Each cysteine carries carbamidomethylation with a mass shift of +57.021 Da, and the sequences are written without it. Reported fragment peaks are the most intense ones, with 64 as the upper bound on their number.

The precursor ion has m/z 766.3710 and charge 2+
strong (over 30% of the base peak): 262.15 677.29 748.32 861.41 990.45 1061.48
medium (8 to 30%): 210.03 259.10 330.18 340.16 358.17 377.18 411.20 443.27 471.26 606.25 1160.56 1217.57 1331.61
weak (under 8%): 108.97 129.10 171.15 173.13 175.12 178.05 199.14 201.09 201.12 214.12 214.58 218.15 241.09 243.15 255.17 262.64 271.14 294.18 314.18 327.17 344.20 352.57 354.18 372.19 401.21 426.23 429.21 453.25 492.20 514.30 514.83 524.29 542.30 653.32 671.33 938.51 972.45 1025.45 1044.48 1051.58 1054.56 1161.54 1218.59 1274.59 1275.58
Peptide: LSGGGVAELAANDDSR
Certainty: confident
PTMs: none; Theoretical neutral mass: 1530.7274 Da; Precursor mass error: +0.0 ppm; Measured neutral mass: 1530.727 Da
Labelled peaks: y1 = 175.12, y2 = 262.15, y3 = 377.18, y4 = 492.20, y5 = 606.25, y6 = 677.29, y7 = 748.32, y8 = 861.41, y9 = 990.45, y10 = 1061.48, y11 = 1160.56, y12 = 1217.57, y13 = 1274.59, y14 = 1331.61, b2 = 201.12, b5 = 372.19, b6 = 471.26, b7 = 542.30, b8 = 671.33, y9-H2O = 972.45, b5-H2O = 354.18, b6-H2O = 453.25, b7-H2O = 524.29, b8-H2O = 653.32, a2 = 173.13, a5 = 344.20, a7 = 514.30, internal AE = 201.09, internal GGV = 214.12, internal SGGG = 259.10, internal GGGV = 271.14

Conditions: Enzyme: trypsin. Recorded with HCD fragmentation (instrument: Q Exactive).